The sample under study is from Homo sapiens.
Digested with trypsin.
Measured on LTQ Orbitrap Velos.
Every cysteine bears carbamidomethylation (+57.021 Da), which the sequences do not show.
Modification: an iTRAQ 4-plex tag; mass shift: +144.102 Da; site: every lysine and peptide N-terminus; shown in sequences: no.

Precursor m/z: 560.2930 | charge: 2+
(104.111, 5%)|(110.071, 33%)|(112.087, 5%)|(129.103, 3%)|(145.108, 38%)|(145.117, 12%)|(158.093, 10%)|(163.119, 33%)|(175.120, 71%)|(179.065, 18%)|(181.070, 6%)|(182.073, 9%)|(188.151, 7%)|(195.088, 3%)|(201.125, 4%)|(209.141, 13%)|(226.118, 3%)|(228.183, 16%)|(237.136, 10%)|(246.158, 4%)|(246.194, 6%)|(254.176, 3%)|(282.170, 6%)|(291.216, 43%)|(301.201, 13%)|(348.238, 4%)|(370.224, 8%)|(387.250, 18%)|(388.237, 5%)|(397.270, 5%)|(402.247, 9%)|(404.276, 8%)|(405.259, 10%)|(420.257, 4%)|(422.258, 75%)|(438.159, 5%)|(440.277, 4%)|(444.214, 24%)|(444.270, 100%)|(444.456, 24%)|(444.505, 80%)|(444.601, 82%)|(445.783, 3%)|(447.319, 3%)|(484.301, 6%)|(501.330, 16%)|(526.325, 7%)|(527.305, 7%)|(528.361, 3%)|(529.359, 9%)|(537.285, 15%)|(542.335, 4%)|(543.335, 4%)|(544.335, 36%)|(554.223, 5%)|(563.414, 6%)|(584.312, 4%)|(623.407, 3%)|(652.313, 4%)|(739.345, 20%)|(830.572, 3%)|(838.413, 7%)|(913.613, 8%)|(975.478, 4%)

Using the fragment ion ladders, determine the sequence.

At charge 2+, a precursor m/z of 560.2930 gives a neutral mass of 1118.571 Da.

y series read C-terminus first; origin at water plus a proton (19.018):
y1 291.216: +272.198 = K(+144.10)
y2 422.258: +131.042 = M
y3 537.285: +115.027 = D
y4 652.313: +115.028 = D
y5 739.345: +87.032 = S
y6 838.413: +99.068 = V
End of the y ladder to MH+: 281.17 = H with the terminal +144.10

The assignment is HVSDDMK, and calculation gives its mass as 1118.563 Da.

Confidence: 0.99
What each peak is: {"291.216": "y1", "422.258": "y2", "537.285": "y3", "652.313": "y4", "739.345": "y5", "838.413": "y6", "282.170": "b1", "254.176": "a1", "440.277": "a3", "110.071": "immonium H", "145.108": "intact tag"}